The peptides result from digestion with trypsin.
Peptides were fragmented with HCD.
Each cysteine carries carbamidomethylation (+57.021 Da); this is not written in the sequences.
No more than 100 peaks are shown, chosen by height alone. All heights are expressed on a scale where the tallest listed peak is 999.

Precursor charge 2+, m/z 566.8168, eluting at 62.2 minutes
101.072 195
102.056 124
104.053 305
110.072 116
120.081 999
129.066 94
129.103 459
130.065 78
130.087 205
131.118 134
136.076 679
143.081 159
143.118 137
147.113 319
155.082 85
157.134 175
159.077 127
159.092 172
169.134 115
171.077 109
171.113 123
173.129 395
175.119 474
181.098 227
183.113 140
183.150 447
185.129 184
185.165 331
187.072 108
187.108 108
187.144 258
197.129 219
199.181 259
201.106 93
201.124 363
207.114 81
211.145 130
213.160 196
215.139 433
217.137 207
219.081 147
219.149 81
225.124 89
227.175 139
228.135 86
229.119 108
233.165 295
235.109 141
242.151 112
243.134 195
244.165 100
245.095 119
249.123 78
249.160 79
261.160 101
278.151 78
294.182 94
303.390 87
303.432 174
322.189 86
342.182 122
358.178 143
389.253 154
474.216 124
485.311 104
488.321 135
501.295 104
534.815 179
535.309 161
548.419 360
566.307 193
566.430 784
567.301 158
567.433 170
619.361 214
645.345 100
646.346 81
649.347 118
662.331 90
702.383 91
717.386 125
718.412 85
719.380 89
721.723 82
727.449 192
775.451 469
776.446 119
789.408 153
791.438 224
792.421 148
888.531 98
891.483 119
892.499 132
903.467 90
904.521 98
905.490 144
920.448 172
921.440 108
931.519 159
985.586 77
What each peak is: y1 +R = 175.119 | y3 +TL = 389.253 | y4 +V = 488.321 | y5 +M = 619.361 | y7 +GV = 775.451 | y8 +I = 888.531 | y9 +P = 985.586 | b2 +M(ox)P = 245.095 | b3 +I = 358.178 | b2-64 = 181.098 | b3-64 = 294.182 | p-64(2+) = 534.815 | imm M = 104.053
What it could be: {"M(ox)PIGVMVTLR": "90%"}
Modifications: oxidation on M1 | Formula: C49H89N13O13S2 | Precursor error: +4.1 ppm | Cleavages seen: 7 of 9 | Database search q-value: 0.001 | Measured neutral mass: 1131.619 Da | Order not fixed by the main ion series: G4-V5, T8-L9